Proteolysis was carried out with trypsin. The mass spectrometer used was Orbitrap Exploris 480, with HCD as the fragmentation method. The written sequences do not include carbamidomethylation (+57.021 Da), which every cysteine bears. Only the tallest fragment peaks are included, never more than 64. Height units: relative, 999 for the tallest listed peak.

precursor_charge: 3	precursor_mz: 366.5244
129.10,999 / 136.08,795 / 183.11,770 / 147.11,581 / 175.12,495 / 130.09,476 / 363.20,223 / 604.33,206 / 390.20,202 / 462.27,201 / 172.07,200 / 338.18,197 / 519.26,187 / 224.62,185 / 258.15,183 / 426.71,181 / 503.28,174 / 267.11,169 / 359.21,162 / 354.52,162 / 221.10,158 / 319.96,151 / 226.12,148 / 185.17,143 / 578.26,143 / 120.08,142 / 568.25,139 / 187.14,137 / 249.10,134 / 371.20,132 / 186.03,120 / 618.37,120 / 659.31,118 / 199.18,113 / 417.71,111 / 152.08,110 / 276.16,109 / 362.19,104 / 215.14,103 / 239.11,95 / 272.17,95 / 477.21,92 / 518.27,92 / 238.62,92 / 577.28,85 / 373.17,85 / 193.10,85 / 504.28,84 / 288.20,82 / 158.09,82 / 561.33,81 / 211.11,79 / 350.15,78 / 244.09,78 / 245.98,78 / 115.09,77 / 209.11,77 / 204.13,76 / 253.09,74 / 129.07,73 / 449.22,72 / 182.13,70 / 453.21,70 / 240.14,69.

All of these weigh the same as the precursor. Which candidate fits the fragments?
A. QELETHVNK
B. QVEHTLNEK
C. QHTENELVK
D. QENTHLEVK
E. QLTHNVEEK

Chosen: B (QVEHTLNEK).

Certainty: very high, 99%
Peak assignments:
y1-H2O: 129.10
y1-NH3: 130.09
y1: 147.11
b2-NH3: 211.11
b4-H2O 2+: 238.62
y2-H2O: 258.15
y2: 276.16
y6-H2O 2+: 362.19
y6 2+: 371.20
y3-NH3: 373.17
y3: 390.20
y7-H2O 2+: 426.71
b4-NH3: 477.21
y4: 503.28
b5-H2O: 577.28
b5-NH3: 578.26
y5: 604.33